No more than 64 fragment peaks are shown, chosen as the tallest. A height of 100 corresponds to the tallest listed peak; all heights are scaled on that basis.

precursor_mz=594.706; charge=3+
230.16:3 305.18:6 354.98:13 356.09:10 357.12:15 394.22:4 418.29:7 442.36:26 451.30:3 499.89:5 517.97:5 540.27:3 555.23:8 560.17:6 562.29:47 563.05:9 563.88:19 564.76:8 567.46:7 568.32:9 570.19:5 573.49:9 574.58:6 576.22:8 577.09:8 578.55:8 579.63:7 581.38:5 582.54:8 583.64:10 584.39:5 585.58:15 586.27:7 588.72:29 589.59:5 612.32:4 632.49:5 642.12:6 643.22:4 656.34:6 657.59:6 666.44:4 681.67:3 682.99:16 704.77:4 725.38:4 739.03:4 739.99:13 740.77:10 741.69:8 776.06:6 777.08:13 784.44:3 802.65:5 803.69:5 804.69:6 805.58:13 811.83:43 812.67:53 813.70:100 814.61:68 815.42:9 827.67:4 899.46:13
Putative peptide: (tmtpro)-LTHQDK(tmtpro)K(tmtpro) (confidence 90%)
Formula: C61[13C]21H139N15[15N]6O21
Calculated monoisotopic mass: 1781.0981 Da
Share of listed intensity explained: 17%
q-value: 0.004
Identified fragments:
mz,ion
588.72,precursor-H2O^3
442.36,y2^2
563.88,y4^2
682.99,y6^2
899.46,b5
418.29,b1
656.34,b3
632.49,y5^2
666.44,b6^2
451.30,y1
784.44,b4

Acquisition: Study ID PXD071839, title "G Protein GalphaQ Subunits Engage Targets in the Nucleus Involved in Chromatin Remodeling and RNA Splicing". Derived from Homo sapiens. Sample conditions: strain: HEK293A; material: cells; extract: streptavidin pulldown of biotinylated proteins; multiplexed conditions: Galphaq(Q209L)-TurboID, Galphaq(wild type)-TurboID, TurboID-CaaX control. Peptides were produced with trypsin as the protease. Instrument: Orbitrap Fusion (fragmentation by CID). Fragments were measured at unit resolution, so match them within 0.5 m/z.